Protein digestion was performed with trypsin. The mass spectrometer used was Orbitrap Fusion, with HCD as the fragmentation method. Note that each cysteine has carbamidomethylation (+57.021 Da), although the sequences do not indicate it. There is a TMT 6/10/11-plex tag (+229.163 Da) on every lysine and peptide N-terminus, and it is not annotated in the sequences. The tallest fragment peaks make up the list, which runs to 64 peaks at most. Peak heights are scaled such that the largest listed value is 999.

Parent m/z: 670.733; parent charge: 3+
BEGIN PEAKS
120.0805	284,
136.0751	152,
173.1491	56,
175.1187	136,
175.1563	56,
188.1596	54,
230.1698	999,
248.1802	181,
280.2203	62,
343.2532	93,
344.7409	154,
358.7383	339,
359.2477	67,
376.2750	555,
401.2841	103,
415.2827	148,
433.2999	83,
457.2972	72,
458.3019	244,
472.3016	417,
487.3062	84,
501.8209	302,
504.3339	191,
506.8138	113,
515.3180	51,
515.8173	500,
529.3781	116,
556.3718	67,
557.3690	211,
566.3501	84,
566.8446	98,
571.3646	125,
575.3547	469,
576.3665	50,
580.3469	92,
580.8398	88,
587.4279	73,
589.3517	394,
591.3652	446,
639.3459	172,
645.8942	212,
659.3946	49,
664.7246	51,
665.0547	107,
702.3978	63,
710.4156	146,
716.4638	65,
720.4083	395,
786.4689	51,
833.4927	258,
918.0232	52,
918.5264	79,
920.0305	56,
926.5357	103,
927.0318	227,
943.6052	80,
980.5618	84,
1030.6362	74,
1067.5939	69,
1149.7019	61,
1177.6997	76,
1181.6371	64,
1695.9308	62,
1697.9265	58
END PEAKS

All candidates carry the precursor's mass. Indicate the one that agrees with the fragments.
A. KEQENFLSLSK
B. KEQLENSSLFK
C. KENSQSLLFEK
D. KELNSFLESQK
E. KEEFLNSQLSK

D. The number of matched b and y ions is 4 for A, 4 for B, 4 for C, 20 for D and 4 for E.

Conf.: confident
Annotated peaks: {"cleaved tag": 230.1698, "y1": 376.2750, "b5²⁺": 515.8173, "y3": 591.3652, "b4²⁺": 472.3016, "y4": 720.4083, "b6²⁺": 589.3517, "b2²⁺": 358.7383, "imm F": 120.0805, "y5": 833.4927, "b7²⁺": 645.8942, "y2": 504.3339, "y9-NH3²⁺": 639.3459, "b3²⁺": 415.2827, "b8²⁺": 710.4156, "b5-H2O²⁺": 506.8138, "precursor-NH3³⁺": 665.0547, "b6-H2O²⁺": 580.3469, "b6-NH3²⁺": 580.8398, "y2-NH3": 487.3062, "y6": 980.5618, "b4": 943.6052, "b6": 1177.6997, "b5": 1030.6362, "b1": 587.4279, "y7": 1067.5939, "y1-NH3": 359.2477, "b2": 716.4638, "y8": 1181.6371, "y4-H2O": 702.3978, "a6": 1149.7019, "precursor-H2O³⁺": 664.7246}